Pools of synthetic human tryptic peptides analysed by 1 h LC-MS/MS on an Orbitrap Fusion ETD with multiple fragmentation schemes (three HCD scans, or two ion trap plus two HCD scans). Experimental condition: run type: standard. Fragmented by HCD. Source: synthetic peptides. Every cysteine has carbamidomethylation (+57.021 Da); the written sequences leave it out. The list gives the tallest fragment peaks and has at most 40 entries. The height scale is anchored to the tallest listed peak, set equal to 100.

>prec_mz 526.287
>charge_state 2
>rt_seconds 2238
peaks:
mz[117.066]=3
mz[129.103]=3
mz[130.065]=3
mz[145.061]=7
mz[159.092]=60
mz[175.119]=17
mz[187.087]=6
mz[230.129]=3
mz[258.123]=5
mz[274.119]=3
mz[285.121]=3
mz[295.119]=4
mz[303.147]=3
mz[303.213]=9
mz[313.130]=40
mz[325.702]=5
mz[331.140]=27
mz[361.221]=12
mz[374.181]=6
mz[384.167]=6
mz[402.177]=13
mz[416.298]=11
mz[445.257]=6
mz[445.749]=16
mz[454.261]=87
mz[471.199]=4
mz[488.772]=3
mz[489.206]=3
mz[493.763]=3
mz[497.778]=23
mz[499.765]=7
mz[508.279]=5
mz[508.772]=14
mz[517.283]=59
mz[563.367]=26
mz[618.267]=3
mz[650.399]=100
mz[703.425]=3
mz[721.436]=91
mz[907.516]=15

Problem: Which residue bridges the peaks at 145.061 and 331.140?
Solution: Observed 186.079, residue mass 186.079, matched to tryptophan (W).

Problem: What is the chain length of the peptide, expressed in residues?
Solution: Residue count: 9.

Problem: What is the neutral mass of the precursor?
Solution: Mass (neutral) 1050.559 Da, computed as (m/z − 1.00728) × 2.

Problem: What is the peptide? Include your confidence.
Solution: GSWASFLKR [confident, 99%]

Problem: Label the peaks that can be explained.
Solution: 117.07: a2, 145.06: b2, 159.09: immonium W, 175.12: y1, 230.13: internal WA-CO, 258.12: internal WA, 274.12: internal SW, 303.15: a3, 303.21: y2, 313.13: b3-H2O, 325.70: y5^2+, 331.14: b3, 361.22: y6^2+, 374.18: a4, 384.17: b4-H2O, 402.18: b4, 416.30: y3, 445.26: y7-H2O^2+, 445.75: y7-NH3^2+, 454.26: y7^2+, 471.20: b5-H2O, 488.77: y8-H2O^2+, 489.21: b5, 497.78: y8^2+, 517.28: parent-H2O^2+, 563.37: y4, 618.27: b6-H2O, 650.40: y5, 703.43: y6-H2O, 721.44: y6, 907.52: y7

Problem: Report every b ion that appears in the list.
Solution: b2, b3, b4 and b5.

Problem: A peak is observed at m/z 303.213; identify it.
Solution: The peak at m/z 303.213 is y2: the last 2 residues (KR), charge 1+.

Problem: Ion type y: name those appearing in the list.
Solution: y1, y2, y3, y4, y5, y6, y7 and y8.